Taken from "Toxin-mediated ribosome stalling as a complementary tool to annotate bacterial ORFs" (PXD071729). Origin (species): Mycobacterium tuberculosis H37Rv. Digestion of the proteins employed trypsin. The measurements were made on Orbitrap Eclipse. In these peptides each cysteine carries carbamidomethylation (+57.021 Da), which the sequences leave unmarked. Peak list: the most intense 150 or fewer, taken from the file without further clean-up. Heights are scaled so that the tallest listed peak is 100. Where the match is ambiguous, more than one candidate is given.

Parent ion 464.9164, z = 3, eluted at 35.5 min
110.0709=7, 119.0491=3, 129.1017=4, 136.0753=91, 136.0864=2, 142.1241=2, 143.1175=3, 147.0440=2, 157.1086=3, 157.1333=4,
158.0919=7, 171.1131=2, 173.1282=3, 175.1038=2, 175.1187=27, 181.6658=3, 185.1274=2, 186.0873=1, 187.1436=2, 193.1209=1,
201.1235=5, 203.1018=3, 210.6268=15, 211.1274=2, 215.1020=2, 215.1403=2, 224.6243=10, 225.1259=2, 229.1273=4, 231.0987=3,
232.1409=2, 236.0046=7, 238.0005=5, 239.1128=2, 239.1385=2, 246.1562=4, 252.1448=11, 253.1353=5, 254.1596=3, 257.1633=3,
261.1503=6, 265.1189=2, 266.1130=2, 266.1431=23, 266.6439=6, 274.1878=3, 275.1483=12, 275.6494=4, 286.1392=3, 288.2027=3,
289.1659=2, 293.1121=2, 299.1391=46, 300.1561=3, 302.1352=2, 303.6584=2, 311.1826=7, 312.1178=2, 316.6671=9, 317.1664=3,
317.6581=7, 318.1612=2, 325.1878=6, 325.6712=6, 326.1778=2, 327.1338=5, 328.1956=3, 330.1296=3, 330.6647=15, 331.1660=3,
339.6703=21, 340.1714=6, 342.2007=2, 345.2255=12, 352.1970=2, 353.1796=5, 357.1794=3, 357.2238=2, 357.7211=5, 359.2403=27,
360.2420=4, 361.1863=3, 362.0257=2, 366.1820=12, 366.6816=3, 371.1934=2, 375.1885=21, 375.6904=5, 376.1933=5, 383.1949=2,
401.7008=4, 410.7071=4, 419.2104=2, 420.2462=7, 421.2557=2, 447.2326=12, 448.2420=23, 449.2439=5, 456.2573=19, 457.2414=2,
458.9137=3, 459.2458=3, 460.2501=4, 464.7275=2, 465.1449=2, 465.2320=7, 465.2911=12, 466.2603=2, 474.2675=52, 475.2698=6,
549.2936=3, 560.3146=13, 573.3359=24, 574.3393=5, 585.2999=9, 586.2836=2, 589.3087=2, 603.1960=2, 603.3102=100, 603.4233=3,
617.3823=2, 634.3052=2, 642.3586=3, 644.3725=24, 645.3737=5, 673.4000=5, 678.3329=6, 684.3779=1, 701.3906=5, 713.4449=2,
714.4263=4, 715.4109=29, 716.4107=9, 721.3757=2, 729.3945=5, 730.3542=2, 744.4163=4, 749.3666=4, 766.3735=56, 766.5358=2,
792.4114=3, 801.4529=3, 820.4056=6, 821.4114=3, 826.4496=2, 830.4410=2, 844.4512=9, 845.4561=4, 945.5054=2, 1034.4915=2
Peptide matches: {"RPGHTEAAVDLAR": 0.99}
Mods: none | Formula: C58H97N21O19 | Theoretical neutral mass: 1391.7270 Da | Cleavages seen: 11 of 12 | From protein: Riboflavin biosynthesis protein RibBA (ribBA, P9WHF1) | Position in protein: 141-153 | Observed mass: 1391.727 Da | Residues the ladder does not order: R1-P2
Ion assignments: 110.0709 immonium H; 143.1175 int AV-CO; 157.1086 y1-H2O; 157.1333 int LA-CO; 158.0919 y1-NH3; 171.1131 int AV; 175.1187 y1; 185.1274 int LA; 203.1018 int TE-CO; 215.1020 int VD; 224.6243 b4(2+); 225.1259 b4(2+)+i; 229.1273 y2-NH3; 231.0987 int TE; 239.1128 int HT; 246.1562 y2; 254.1596 b2; 266.1431 b5-H2O(2+); 266.6439 b5-H2O(2+)+i; 275.1483 b5(2+); 275.6494 b5(2+)+i; 286.1392 int AVD; 300.1561 int DLA; 302.1352 int TEA; 311.1826 b3; 330.6647 b6-H2O(2+); 331.1660 b6-H2O(2+)+i; 339.6703 b6(2+); 340.1714 b6(2+)+i; 357.1794 int AAVD; 359.2403 y3; 360.2420 y3+i; 366.1820 b7-H2O(2+); 366.6816 b7-H2O(2+)+i; 371.1934 int EAAV; 375.1885 b7(2+); 375.6904 b7(2+)+i; 401.7008 b8-H2O(2+); 410.7071 b8(2+); 420.2462 a4; 448.2420 b4; 449.2439 b4+i; 456.2573 y4-H2O; 457.2414 y4-NH3; 458.9137 p-H2O(3+); 459.2458 p-H2O(3+)+i; 474.2675 y4; 475.2698 y4+i; 549.2936 b5; 573.3359 y5; 574.3393 y5+i; 644.3725 y6; 645.3737 y6+i; 678.3329 b6; 715.4109 y7; 716.4107 y7+i; 721.3757 a7; 749.3666 b7; 792.4114 a8; 820.4056 b8; 821.4114 b8+i; 826.4496 y8-H2O; 844.4512 y8; 845.4561 y8+i; 945.5054 y9
Another precursor seems to contribute: QGAILASGGR (2+), giving 186.0873 b2; 232.1409 y2; 376.1933 y4; 447.2326 y5; 560.3146 y6; 673.4000 y7; 801.4529 y9